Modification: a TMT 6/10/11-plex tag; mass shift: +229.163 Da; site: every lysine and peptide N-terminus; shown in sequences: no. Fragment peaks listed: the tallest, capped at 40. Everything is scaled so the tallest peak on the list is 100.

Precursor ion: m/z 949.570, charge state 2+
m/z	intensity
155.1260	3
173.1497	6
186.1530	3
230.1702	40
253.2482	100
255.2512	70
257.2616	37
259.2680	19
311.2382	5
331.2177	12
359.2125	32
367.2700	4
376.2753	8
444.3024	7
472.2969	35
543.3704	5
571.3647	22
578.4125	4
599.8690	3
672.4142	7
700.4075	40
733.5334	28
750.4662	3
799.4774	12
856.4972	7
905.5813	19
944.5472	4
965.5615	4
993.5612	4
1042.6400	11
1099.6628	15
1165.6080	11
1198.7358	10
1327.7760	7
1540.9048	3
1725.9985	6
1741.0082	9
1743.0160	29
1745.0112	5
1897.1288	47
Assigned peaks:
700.4075,b4
230.1702,cleaved tag
472.2969,b2
359.2125,b1
733.5334,y2
571.3647,b3
905.5813,y4
1099.6628,y6
331.2177,a1
799.4774,b5
1165.6080,b9
1042.6400,y5
1198.7358,y7
376.2753,y1
444.3024,a2
672.4142,a4
856.4972,b6
1327.7760,y8
543.3704,a3
993.5612,b7
965.5615,a7
599.8690,y7++
Peptide matches:
* ELVEVGHGDKK (0.99)
PTMs: only the fixed ones
Chemical formula: C76[13C]12H147N18[15N]3O24
Theoretical neutral mass: 1897.1241 Da
Intensity explained: 49%
Cleavages seen: 9 of 10
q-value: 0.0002
Observed mass: 1897.125 Da

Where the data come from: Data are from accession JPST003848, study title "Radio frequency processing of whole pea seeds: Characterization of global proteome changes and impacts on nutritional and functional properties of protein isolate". The specimen is from Lathyrus oleraceus subsp. oleraceus. Digestion of the proteins employed trypsin. The mass spectrometer was Q Exactive.